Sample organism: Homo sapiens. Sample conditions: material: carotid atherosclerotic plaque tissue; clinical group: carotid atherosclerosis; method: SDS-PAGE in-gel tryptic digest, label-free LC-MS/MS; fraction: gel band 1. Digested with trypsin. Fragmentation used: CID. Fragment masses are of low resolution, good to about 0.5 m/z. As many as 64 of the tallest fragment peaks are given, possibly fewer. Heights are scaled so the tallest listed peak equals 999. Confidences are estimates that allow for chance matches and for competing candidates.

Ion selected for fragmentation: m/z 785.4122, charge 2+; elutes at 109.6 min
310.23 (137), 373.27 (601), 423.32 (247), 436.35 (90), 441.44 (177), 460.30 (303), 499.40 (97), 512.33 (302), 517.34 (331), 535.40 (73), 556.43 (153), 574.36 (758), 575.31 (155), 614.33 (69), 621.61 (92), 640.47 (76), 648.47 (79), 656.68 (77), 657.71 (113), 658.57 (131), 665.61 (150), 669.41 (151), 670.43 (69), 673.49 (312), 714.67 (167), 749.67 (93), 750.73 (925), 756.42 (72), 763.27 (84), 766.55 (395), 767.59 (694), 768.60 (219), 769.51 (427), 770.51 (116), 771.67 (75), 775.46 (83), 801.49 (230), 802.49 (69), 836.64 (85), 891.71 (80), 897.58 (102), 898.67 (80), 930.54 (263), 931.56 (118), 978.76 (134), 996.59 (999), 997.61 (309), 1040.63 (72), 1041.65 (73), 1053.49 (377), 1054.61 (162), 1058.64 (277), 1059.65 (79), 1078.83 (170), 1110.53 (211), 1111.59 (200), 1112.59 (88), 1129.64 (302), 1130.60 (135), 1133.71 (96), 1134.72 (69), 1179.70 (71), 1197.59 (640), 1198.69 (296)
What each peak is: y3 +PEK = 373.27 | y4 +S = 460.30 | y5 +G = 517.34 | y6 +G = 574.36 | y7 +V = 673.49 | y8 +Q = 801.49 | y9 +E = 930.54 | y10 +Q = 1058.64 | y11 +A = 1129.64 | y13++ +SL = 665.61 | b4 = 441.44 | b5 +A = 512.33 | b6 +Q = 640.47 | b7 +E = 769.51 | b8 +Q = 897.58 | b9 +V = 996.59 | b10 +G = 1053.49 | b11 +G = 1110.53 | b12 +S = 1197.59 | y5-H2O = 499.40 | y10-H2O = 1040.63 | y10-NH3 = 1041.65 | b3-H2O = 310.23 | b4-H2O = 423.32 | b12-H2O = 1179.70 | y6-H2O or y11-H2O++ = 556.43 | y6 iso1 = 575.31 | b7 iso1 = 770.51 | y8 iso1 = 802.49 | y9 iso1 = 931.56 | b9 iso1 = 997.61 | b10 iso1 = 1054.61 | y10 iso1 = 1059.65 | y11 iso1 = 1130.60 | b12 iso1 = 1198.69
Call: (fo)-VLSLAQEQVGGSPEK
Conf.: 90%
PTMs: formylation on the N-terminus | Chemical formula: C67H112N18O25 | Calculated mass: 1568.8046 Da | Error: +3.3 ppm | Matched intensity: 66% | Bond coverage: 10 of 14 | Observed mass: 1568.810 Da | Order taken from the database: V1-L2, S3-L4, P13-K15